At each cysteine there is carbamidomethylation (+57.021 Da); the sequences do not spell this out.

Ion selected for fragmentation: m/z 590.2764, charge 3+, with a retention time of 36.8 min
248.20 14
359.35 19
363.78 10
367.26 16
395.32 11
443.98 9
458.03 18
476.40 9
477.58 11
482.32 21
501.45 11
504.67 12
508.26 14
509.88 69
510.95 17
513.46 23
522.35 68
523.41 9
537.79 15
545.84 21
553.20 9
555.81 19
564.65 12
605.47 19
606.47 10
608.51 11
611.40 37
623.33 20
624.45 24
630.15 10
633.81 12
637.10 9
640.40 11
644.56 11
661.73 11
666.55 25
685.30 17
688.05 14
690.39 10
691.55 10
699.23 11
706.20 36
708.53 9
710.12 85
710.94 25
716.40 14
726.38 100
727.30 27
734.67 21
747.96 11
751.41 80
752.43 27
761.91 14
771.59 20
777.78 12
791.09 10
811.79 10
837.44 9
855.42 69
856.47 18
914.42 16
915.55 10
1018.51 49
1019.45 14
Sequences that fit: {"KVMYTQYEDESFTK": "confident, 99%"}
Modifications: none | Bonds covered: 11 of 13 | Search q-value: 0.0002 | Source protein: Coagulation factor V (F5, P12259) | Protein's organism: Homo sapiens
Matched peaks:
ion	m/z
y2	248.20
y3	395.32
y4	482.32
y5	611.40
y6	726.38
y7	855.42
y8	1018.51
y8^2+	509.88
y10^2+	624.45
y11^2+	706.20
y12^2+	771.59
b3	359.35
b5	623.33
b6	751.41
b7	914.42
b7^2+	458.03
b10^2+	644.56
b11^2+	688.05
b8-18^2+	513.46
b4 or b8^2+	522.35
y6 iso1	727.30
b6 iso1	752.43
y7 iso1	856.47
b7 iso1	915.55
y8 iso1	1019.45

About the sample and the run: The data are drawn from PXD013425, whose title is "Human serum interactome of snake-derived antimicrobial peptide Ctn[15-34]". Biological source: Homo sapiens. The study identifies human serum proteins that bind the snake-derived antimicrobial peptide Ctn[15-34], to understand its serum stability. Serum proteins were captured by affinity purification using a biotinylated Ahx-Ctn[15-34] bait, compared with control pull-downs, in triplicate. Affinity-purified serum proteins reduced (DTT), alkylated (iodoacetamide), trypsin-digested in solution, desalted on UltraMicroSpin columns, analysed by LC-MS/MS on an LTQ-Orbitrap Velos Pro. For digestion, trypsin was used. Spectra were acquired by CID fragmentation; the instrument was LTQ Orbitrap Velos. Fragments were measured at unit resolution, so match them within 0.5 m/z.